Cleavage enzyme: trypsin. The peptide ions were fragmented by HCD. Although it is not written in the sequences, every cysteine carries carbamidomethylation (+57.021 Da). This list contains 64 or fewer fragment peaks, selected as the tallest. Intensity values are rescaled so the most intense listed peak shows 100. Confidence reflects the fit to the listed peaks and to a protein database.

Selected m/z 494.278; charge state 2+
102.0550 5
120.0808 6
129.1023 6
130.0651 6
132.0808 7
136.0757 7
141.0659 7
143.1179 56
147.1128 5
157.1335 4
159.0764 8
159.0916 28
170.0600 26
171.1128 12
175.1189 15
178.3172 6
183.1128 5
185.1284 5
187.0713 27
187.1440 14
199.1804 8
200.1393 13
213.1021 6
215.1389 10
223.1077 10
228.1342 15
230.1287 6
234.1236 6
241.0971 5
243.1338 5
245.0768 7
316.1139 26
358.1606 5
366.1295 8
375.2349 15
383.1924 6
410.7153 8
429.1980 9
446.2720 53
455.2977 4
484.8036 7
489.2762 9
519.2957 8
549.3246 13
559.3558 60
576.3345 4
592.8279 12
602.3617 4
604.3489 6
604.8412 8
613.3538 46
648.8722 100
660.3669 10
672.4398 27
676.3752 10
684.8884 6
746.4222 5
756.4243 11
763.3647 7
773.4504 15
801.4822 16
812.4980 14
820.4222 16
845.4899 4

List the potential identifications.
* ADELIASLR - 0.99

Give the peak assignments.
175.1189 [y1], 375.2349 [y3], 446.2720 [y4], 559.3558 [y5], 672.4398 [y6], 801.4822 [y7], 187.0713 [b2], 316.1139 [b3], 429.1980 [b4], 159.0764 [a2], 358.1606 [int. DEL], 102.0550 [imm E]